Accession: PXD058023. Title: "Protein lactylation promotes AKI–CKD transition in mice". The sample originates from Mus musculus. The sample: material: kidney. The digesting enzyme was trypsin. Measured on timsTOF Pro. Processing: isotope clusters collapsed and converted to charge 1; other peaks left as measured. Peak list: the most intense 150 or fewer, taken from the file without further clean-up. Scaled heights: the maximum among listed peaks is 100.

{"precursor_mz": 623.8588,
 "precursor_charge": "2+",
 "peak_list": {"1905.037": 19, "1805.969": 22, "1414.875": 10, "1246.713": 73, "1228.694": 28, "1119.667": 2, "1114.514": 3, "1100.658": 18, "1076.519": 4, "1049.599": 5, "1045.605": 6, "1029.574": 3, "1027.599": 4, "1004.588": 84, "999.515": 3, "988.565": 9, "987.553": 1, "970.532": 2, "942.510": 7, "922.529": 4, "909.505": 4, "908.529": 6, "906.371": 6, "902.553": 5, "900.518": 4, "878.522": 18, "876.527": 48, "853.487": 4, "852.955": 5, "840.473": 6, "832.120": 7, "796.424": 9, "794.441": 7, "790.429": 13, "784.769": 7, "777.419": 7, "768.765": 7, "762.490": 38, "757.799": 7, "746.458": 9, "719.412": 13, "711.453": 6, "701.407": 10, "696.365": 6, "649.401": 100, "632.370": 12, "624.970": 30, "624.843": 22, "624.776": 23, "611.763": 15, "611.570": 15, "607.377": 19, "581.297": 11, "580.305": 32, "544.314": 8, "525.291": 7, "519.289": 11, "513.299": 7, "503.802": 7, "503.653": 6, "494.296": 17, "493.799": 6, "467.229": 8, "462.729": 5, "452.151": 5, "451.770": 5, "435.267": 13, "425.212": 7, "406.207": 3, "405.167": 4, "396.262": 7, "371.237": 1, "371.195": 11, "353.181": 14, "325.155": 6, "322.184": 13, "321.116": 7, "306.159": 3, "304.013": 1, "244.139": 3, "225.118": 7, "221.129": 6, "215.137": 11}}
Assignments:
- 322.18: y_2
- 435.27: y_3
- 649.40: y_4
- 762.49: y_5
- 876.53: y_6
- 1004.59: y_7
- 371.20: b_3
- 632.37: y_4-NH3
- 987.55: y_7-NH3
- 1100.66: y_8-NH3
- 225.12: b_2-H2O
- 353.18: b_3-H2O
- 467.23: b_4-H2O
- 580.31: b_5-H2O
- 581.30: b_5-NH3
- 794.44: b_6-H2O
- 215.14: a_2
- 1246.71: precursor
Interpretation: EIQNLK(hib)LFR
Match confidence: 0.90
Mass error: -4.1 ppm; Intensity explained: 48%; Backbone bonds with an ion: 6 of 8; Observed mass: 1245.703 Da; Order not fixed by the main ion series: E1-I2, F8-R9